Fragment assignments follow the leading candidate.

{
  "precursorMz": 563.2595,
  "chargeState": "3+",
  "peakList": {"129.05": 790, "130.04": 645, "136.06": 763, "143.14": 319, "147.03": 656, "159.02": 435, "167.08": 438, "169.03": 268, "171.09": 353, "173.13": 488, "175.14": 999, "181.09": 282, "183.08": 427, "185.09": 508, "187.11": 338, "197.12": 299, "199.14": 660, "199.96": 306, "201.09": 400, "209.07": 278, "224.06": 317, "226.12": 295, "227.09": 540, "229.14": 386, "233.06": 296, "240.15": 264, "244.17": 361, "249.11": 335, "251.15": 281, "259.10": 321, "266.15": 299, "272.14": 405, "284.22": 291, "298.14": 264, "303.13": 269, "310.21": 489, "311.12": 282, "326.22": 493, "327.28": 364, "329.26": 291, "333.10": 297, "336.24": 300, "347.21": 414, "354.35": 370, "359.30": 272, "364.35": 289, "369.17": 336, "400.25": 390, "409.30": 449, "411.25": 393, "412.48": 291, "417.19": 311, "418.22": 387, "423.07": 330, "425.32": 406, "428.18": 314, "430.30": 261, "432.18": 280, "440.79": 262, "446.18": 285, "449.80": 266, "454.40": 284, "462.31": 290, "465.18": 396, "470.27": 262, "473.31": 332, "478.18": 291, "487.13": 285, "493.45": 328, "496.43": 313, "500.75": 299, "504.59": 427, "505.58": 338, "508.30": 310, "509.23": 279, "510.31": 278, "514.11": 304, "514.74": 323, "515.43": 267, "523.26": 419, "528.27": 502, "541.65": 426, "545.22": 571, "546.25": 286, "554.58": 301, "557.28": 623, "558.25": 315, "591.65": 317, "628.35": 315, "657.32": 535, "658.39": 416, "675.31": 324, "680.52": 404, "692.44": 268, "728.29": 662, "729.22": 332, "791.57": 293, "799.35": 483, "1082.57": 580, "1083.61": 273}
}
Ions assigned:
m/z 175.14: y1 +R
m/z 528.27: y4 +ESH
m/z 657.32: y5 +E
m/z 728.29: y6 +A
m/z 799.35: y7 +A
m/z 400.25: y7(2+)
m/z 449.80: y8(2+) +V
m/z 493.45: y9(2+) +S
m/z 1082.57: y10 +P
m/z 591.65: y11(2+) +V
m/z 440.79: y8-H2O(2+)
m/z 181.09: b2-H3PO4
m/z 508.30: b5-H3PO4
m/z 692.44: b7-H3PO4
m/z 251.15: a2
m/z 329.26: y5(2+) or y9(3+)
m/z 557.28: precursor-H2O(3+)
m/z 729.22: y6 13C
m/z 1083.61: y10 13C
Matches:
* T[+79.9663]PEVVPSVAAEESHR	99%
Modifications: phosphorylation on T1 | Chemical formula: C68H111N20O28P | Intensity explained: 21% | Protein match: Ankyrin-2 (Ank2, Q8C8R3) | Order not shown by the fragments: T1-V4, E12-H14

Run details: Species of origin: Mus musculus. Mass spectrometer used: Orbitrap Fusion Lumos. Expect fragment mass errors of up to 0.5 m/z.